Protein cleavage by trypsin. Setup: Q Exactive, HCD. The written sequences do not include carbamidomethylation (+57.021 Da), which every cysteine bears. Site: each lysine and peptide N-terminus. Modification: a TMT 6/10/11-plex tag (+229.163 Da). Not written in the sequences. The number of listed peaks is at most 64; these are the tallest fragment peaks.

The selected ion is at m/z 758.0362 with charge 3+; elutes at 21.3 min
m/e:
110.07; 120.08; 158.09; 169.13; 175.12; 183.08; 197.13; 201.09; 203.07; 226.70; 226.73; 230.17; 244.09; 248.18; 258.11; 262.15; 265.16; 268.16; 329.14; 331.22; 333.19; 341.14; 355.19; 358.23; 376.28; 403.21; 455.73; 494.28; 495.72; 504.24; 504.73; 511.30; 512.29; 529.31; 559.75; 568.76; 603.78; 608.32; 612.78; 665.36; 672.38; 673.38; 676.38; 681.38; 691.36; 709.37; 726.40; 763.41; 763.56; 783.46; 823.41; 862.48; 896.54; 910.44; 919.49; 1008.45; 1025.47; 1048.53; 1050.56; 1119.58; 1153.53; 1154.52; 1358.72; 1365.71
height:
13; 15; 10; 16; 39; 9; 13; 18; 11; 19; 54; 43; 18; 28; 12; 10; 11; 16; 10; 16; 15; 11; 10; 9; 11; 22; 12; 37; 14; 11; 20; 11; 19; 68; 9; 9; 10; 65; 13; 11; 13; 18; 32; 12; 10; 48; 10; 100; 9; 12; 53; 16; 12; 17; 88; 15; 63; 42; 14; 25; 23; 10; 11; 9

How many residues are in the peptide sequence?
Its length is 19 residues.

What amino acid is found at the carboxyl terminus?
R (arginine).

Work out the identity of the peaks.
763.41 = y7, 919.49 = y9, 529.31 = y5, 608.32 = b3, 1025.47 = b7, 823.41 = b5, 709.37 = b4, 230.17 = intact tag, 1048.53 = y10, 175.12 = y1, 494.28 = b2, 676.38 = y6, 1119.58 = y11, 1153.53 = b8, 512.29 = y5-NH3, 244.09 = internal DQ, 201.09 = internal AE, 910.44 = b6, 169.13 = internal PV-CO, 331.22 = b1, 268.16 = internal PVA, 862.48 = y8, 1008.45 = b7-NH3, 120.08 = imm F, 333.19 = y3, 197.13 = internal PV, 258.11 = internal AEG, 681.38 = a4, 511.30 = y5-H2O, 203.07 = internal SD, 265.16 = y5^2+, 1154.52 = b8 iso1, 355.19 = internal PVAS, 329.14 = internal QAE, 262.15 = y2, 691.36 = b4-H2O, 158.09 = y1-NH3, 183.08 = internal AE-H2O

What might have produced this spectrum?
1. TYNTNSDQAEGVSFPVASR (0.99)

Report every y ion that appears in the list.
y1, y2, y3, y5, y6, y7, y8, y9, y10 and y11.